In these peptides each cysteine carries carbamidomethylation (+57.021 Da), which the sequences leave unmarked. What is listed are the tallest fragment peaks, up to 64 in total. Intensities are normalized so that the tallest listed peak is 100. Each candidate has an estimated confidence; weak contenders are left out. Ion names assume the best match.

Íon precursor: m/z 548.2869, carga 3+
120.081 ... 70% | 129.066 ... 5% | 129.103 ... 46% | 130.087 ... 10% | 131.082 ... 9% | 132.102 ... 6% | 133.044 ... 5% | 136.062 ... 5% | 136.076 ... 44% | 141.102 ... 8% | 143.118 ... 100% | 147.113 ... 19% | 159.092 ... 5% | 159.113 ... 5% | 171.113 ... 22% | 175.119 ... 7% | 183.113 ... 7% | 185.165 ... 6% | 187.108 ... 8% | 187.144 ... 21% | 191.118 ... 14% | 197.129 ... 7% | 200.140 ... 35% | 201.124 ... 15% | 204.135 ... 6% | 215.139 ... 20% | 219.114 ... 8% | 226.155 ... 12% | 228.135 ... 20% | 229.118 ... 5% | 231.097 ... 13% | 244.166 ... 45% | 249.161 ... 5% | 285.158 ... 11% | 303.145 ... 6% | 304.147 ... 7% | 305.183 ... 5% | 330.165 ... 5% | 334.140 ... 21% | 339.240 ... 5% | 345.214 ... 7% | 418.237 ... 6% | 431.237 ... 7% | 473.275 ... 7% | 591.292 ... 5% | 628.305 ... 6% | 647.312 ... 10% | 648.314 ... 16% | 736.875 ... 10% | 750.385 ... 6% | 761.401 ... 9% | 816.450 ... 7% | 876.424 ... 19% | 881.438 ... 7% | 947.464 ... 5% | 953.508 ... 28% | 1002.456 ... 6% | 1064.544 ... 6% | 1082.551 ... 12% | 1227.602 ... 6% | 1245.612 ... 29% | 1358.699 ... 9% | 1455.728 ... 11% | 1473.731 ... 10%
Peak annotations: {"y1-H2O": 129.103, "y1-NH3": 130.087, "Y immonium": 136.076, "a2": 143.118, "y1": 147.113, "b2": 171.113, "internal LT-CO": 187.144, "internal LT-H2O": 197.129, "internal LN-CO": 200.140, "internal LT": 215.139, "y2-H2O": 226.155, "internal LN": 228.135, "y2": 244.166, "b3": 285.158, "y3": 345.214, "y12++": 736.875, "y7": 816.450, "y8": 953.508, "y9-H2O": 1064.544, "y9": 1082.551, "y10-H2O": 1227.602, "y10": 1245.612, "y11": 1358.699, "y12-NH3": 1455.728}
Call: GLNIYEHDDKLTPK
Conf.: very strong
Formula: C73H115N19O24 | Monoisotopic mass: 1641.8362 Da | Matched intensity: 59% | Peptide ends: one end was not made by the enzyme

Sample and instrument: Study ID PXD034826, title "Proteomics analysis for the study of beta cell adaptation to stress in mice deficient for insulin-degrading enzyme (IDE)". The sample comes from Mus musculus. Sample details: strain: NOD; material: pancreatic islets. Enzymatic digestion was performed using trypsin. MS used: timsTOF. Fragment peaks have been charge-reduced to 1+ wherever their charge could be determined.